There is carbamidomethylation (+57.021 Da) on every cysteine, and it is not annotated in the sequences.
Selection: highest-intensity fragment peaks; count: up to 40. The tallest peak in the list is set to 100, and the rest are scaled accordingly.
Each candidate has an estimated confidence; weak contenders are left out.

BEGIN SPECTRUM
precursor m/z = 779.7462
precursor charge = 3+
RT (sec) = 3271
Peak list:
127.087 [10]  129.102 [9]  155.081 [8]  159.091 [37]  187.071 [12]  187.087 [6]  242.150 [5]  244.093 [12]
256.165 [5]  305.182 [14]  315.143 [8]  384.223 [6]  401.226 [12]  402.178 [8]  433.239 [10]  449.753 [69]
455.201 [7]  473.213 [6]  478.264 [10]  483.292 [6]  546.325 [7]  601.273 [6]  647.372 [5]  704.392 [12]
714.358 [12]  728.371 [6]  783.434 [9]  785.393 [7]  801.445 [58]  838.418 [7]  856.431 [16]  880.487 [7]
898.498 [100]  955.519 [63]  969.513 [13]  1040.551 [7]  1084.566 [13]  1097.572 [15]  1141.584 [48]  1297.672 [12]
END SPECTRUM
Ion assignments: y3 +GTK (305.182), y4 +Q (433.239), y5 +L (546.325), y6 +T (647.372), y7 +G (704.392), y8 +P (801.445), y8 2+ (401.226), y9 +P (898.498), y9 2+ (449.753), y10 +G (955.519), y10 2+ (478.264), y11 +E (1084.566), y12 +G (1141.584), y14 +GV (1297.672), b3 +GAW (315.143), b4 +S (402.178), b5 +A (473.213), b6 +Q (601.273), b7 +I (714.358), b8 +A (785.393), b9 +A (856.431), b10 +L (969.513), b11 +A (1040.551), b12 +G (1097.572), y1-H2O (129.102), y8-H2O (783.434), y9-H2O (880.487), b5-H2O (455.201), b9-H2O (838.418), internal GP-CO (127.087), internal GP (155.081), internal GE (187.071), internal QI (242.150), internal GEG (244.093), internal IAA (256.165), internal AQIA (384.223), immonium W (159.091)
Ranking:
* GAWSAQIAALAGVGEGPPGTLQGTK (0.99)
PTMs: none
Explained intensity: 97%
Cleavages seen: 20 of 24
Order not fixed by the main ion series: G1-W3, G23-K25

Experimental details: Sample from Homo sapiens. Which fragmentation method? HCD.